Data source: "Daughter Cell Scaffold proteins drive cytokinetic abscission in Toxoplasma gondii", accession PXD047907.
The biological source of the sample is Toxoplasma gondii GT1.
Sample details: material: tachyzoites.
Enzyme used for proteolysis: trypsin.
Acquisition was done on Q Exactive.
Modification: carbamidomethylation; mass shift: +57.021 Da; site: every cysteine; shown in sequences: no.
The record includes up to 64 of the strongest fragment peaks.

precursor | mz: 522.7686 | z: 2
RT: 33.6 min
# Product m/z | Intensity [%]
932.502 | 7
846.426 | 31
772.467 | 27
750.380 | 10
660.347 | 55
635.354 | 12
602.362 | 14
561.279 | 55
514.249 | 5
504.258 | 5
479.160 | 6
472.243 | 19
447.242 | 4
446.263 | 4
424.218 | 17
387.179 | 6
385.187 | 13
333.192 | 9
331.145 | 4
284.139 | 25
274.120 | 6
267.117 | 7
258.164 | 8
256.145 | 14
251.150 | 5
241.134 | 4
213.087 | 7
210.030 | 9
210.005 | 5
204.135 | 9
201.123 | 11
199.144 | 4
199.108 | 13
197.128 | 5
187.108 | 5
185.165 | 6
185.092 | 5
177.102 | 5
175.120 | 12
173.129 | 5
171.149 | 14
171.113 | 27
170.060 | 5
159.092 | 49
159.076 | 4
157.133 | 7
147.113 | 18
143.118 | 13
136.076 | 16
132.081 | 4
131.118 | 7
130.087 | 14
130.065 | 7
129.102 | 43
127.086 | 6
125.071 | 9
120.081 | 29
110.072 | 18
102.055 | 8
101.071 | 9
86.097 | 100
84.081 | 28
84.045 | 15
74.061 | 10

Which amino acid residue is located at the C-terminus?
K, that is, lysine.

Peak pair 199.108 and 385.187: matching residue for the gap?
The spacing of 186.079 matches tryptophan (W), whose residue mass is 186.079.

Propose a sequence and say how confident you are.
TPWVGGNWK, probability 99%

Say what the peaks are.
74.061 = a1; 84.081 = Imm-K-NH3; 129.102 = y1-H2O; 130.087 = y1-NH3; 147.113 = y1; 159.092 = Imm-W; 171.113 = a2; 199.108 = b2; 333.192 = y2; 385.187 = b3; 472.243 = y8^2; 504.258 = y4; 514.249 = precursor-NH3^2; 561.279 = y5; 660.347 = y6; 846.426 = y7

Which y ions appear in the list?
y1, y2, y4, y5, y6, y7 and y8.

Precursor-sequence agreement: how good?
Error in ppm: +3.6 (calculated m/z 522.7667).

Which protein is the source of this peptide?
Triosephosphate isomerase (TGGT1_225930, A0A125YV67), residues 4 to 12.